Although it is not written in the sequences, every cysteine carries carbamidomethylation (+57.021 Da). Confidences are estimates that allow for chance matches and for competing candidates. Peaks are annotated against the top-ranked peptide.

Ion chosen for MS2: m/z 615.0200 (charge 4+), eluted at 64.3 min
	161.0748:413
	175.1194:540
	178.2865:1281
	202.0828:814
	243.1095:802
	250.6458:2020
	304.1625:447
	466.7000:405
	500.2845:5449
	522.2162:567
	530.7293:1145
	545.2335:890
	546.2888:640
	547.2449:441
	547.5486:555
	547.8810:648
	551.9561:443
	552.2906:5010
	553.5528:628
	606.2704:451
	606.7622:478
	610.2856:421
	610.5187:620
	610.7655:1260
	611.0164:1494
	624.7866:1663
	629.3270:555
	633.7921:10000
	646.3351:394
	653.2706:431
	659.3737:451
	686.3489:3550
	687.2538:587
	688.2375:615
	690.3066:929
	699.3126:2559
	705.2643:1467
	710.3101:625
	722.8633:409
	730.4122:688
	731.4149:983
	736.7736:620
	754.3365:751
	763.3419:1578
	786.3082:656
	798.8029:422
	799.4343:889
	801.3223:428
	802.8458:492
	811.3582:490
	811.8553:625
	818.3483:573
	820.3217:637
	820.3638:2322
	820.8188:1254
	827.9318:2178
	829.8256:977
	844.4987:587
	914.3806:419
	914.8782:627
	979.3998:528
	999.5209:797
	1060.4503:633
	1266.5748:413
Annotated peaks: nothing assigned
Sequence: unassigned
Neutral mass: 2456.051 Da

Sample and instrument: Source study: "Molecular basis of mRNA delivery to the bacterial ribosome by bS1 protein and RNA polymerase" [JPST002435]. The sample analysed here came from Escherichia coli. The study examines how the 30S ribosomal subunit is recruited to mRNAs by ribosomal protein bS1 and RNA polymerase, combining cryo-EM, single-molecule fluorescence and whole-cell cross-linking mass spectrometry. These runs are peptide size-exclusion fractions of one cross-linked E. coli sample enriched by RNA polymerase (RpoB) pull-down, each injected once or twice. Sample conditions: fraction: peptide SEC fraction 9. Enzyme used for proteolysis: trypsin. How were the spectra acquired? On Orbitrap Fusion Lumos, using HCD.